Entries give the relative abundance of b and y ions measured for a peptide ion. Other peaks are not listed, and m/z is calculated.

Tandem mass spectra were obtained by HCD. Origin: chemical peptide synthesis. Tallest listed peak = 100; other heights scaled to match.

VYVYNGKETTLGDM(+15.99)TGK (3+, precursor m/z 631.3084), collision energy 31
147.113	12	y(1)
204.134	10	y(2)
263.139	100	b(2)
305.182	11	y(3)
362.207	12	b(3)
369.179	5	y(7)++
452.217	12	y(4)
567.244	4	y(5)
598.795	6	y(11)++
624.266	58	y(6)
627.306	18	y(12)++
639.314	4	b(5)
684.327	27	y(13)++
737.350	20	y(7)
765.859	57	y(14)++
794.372	5	b(14)++
815.393	67	y(15)++
838.398	15	y(8)
873.406	4	b(16)++
896.925	21	y(16)++
939.445	20	y(9)
953.473	2	b(8)
1068.488	21	y(10)
1196.583	2	y(11)
1253.604	7	y(12)
1367.647	3	y(13)

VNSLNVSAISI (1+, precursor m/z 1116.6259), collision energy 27
214.119	25	b(2)
219.134	4	y(2)
301.151	25	b(3)
332.218	5	y(3)
414.235	35	b(4)
490.287	6	y(5)
528.278	93	b(5)
627.346	100	b(6)
703.398	6	y(7)
714.378	30	b(7)
785.415	90	b(8)
898.499	73	b(9)
985.531	17	b(10)

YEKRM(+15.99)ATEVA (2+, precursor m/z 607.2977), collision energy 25
189.123	6	y(2)
293.113	4	b(2)
318.166	1	y(3)
448.718	3	b(7)++
461.245	17	y(8)++
513.240	35	b(8)++
525.766	2	y(9)++
562.774	100	b(9)++
793.387	1	y(7)
795.382	1	b(6)
896.429	2	b(7)
921.482	2	y(8)
1025.472	5	b(8)

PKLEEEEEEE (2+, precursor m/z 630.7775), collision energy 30
148.060	100	y(1)
226.155	27	b(2)
277.103	23	y(2)
339.239	10	b(3)
363.687	3	b(6)++
406.146	5	y(3)
428.208	13	b(7)++
468.282	22	b(4)
492.730	32	b(8)++
535.188	4	y(4)
557.251	35	b(9)++
597.324	23	b(5)
664.231	3	y(5)
726.367	29	b(6)
793.273	1	y(6)
855.409	42	b(7)
984.452	76	b(8)
1113.495	44	b(9)
1163.495	3	y(9)

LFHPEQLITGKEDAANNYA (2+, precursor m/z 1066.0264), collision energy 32
253.118	4	y(2)
367.161	2	y(3)
398.219	100	b(3)
481.204	2	y(4)
495.271	1	b(4)
624.314	4	b(5)
697.377	2	b(12)++
752.373	11	b(6)
754.891	3	b(13)++
790.409	3	b(14)++
825.928	3	b(15)++
865.457	16	b(7)
882.949	6	b(16)++
935.950	5	y(17)++
939.971	4	b(17)++
978.541	19	b(8)
995.443	1	y(9)
1021.503	3	b(18)++
1052.464	5	y(10)
1079.588	6	b(9)
1153.512	5	y(11)
1264.705	3	b(11)
1266.596	3	y(12)
1393.747	2	b(12)
1508.774	4	b(13)
1579.812	2	b(14)
1650.849	2	b(15)
1733.834	9	y(16)

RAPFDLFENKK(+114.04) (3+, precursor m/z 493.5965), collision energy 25
228.146	4	b(2)
261.156	5	y(1)
294.150	6	b(5)++
316.672	1	y(4)++
325.198	2	b(3)
350.692	6	b(6)++
389.251	5	y(2)
390.206	20	y(5)++
424.227	4	b(7)++
446.748	4	y(6)++
472.267	9	b(4)
488.748	2	b(8)++
503.294	24	y(3)
587.294	100	b(5)
632.336	48	y(4)
700.378	82	b(6)
779.405	36	y(5)
847.446	9	b(7)
892.489	3	y(6)
976.489	2	b(8)
1007.516	1	y(7)

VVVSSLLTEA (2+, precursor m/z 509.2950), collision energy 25
199.144	100	b(2)
219.098	32	y(2)
298.213	17	b(3)
320.145	62	y(3)
433.229	11	y(4)
585.361	42	b(6)
698.445	33	b(7)
799.492	18	b(8)
819.446	17	y(8)

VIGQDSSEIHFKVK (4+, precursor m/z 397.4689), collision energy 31
147.113	59	y(1)
213.160	78	b(2)
246.181	32	y(2)
270.181	20	b(3)
329.705	35	y(5)++
329.859	2	y(8)+++
374.276	24	y(3)
386.247	33	y(6)++
398.240	19	b(4)
447.898	7	b(12)+++
450.769	18	y(7)++
494.285	100	y(8)++
513.267	24	b(5)
521.345	52	y(4)
537.801	36	y(9)++
595.314	13	y(10)++
658.404	57	y(5)
687.854	2	y(12)++
771.488	23	y(6)
900.530	9	y(7)

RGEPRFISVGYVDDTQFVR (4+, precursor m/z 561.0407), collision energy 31
175.119	11	y(1)
274.187	5	y(2)
325.685	1	y(5)++
343.172	5	b(3)
421.256	21	y(3)
472.259	5	b(8)++
490.246	1	y(8)++
521.793	6	b(9)++
549.314	18	y(4)
550.304	68	b(10)++
564.950	2	b(15)+++
631.836	100	b(11)++
650.362	14	y(5)
681.370	17	b(12)++
738.883	12	b(13)++
743.395	8	b(6)
765.389	11	y(6)
796.397	14	b(14)++
846.921	2	b(15)++
880.416	24	y(7)
910.950	1	b(16)++
979.484	2	y(8)

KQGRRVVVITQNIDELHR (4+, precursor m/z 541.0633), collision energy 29
175.119	12	y(1)
312.178	8	y(2)
335.169	7	y(5)++
379.912	3	b(10)+++
391.711	5	y(6)++
422.598	3	b(11)+++
425.262	12	y(3)
448.733	2	y(7)++
460.613	8	b(12)+++
462.299	2	b(8)++
498.307	2	b(13)+++
518.841	13	b(9)++
554.305	22	y(4)
569.364	18	b(10)++
633.394	52	b(11)++
669.331	75	y(5)
690.415	100	b(12)++
746.957	3	b(13)++
782.416	10	y(6)
804.471	8	b(14)++
868.992	5	b(15)++
896.458	7	y(7)